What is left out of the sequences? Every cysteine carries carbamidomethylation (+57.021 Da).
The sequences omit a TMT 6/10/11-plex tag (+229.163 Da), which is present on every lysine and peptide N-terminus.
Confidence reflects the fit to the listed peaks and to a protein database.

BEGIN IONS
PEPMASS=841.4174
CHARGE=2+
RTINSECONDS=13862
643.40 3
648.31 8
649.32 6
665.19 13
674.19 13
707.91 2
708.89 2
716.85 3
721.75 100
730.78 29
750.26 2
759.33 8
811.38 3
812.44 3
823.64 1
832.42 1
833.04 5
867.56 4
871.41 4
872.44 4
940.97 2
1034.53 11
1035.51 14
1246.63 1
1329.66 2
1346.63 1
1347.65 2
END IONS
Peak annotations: 648.31 = y6+ | 811.38 = y7+ | 871.41 = b5+ | 1034.53 = b6+ | 1346.63 = b9+
Likeliest peptide: YTTFEYPNTIGF
Reliability: highly likely, 90%
Modified residues: only the fixed ones; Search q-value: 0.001; Taxon: Rattus norvegicus; Peptide ends: one end was not made by the enzyme; Residues whose order the peaks leave open: Y1-E5, P7-T9, I10-F12

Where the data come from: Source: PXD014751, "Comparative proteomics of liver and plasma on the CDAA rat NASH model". Taxon: Rattus norvegicus. Experimental condition: strain: Han Wistar (RjHan:WI); time: 12 weeks on diet; diet: CDAA and CSAA animals mixed in one TMT plex. Digested with trypsin. Measured on Orbitrap Fusion Lumos (CID). Fragment tolerance: 0.5 m/z.